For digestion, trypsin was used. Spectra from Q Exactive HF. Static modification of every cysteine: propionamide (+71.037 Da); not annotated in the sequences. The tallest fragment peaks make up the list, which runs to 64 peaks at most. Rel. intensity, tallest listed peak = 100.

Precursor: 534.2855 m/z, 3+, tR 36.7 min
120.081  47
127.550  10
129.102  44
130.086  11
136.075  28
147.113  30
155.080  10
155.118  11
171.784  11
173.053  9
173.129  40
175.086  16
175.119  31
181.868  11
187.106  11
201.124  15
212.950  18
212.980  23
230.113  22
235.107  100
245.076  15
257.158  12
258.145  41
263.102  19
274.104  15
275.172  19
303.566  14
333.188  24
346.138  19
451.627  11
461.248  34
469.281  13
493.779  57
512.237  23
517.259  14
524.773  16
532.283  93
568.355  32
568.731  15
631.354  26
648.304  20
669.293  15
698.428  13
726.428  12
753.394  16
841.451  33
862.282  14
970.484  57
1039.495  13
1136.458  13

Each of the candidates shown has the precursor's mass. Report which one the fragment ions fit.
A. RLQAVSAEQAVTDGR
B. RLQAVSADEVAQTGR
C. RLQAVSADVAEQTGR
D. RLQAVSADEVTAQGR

RLQAVSADEVAQTGR, choice B.

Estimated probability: 0.99
Fragment assignments: 175.119 (y1), 258.145 (internal AVS), 274.104 (internal SAD), 333.188 (y3), 461.248 (y4), 469.281 (b4), 517.259 (y10++), 532.283 (y5), 568.355 (b5), 631.354 (y6), 698.428 (a7), 726.428 (b7), 841.451 (b8), 970.484 (b9)